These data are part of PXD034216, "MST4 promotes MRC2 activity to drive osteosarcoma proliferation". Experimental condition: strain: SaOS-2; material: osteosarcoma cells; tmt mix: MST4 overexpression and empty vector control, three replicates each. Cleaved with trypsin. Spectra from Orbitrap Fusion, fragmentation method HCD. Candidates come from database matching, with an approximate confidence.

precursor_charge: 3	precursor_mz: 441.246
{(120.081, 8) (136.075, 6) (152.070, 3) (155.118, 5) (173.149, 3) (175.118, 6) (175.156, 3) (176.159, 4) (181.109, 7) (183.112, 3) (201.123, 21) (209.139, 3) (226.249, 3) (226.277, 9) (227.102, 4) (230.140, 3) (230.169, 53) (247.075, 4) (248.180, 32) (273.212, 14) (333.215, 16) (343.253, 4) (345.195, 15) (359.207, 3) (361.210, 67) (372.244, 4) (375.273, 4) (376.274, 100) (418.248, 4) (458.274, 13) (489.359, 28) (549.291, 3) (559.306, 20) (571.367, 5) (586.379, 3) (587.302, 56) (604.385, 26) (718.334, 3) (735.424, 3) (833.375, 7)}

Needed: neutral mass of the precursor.
A neutral mass of 1320.716 Da follows from (m/z − 1.00728) × 3.

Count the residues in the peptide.
Peptide length = 7 residues.

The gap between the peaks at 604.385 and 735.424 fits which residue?
They sit 131.039 apart, and that matches methionine (M) (residue mass 131.040).

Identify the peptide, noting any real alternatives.
[TMT6plex]-MPEMDLK[TMT6plex] (prob. 0.99)

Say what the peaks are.
y(1) = 376.274, y(2) = 489.359, y(3) = 604.385, y(4) = 735.424, b(1) = 361.210, b(3) = 587.302, b(5) = 833.375, y(3)-18 = 586.379, y(4)-18^2 = 359.207, a(1) = 333.215, a(3) = 559.306, internal PE = 227.102, internal MD = 247.075, tag ion = 230.169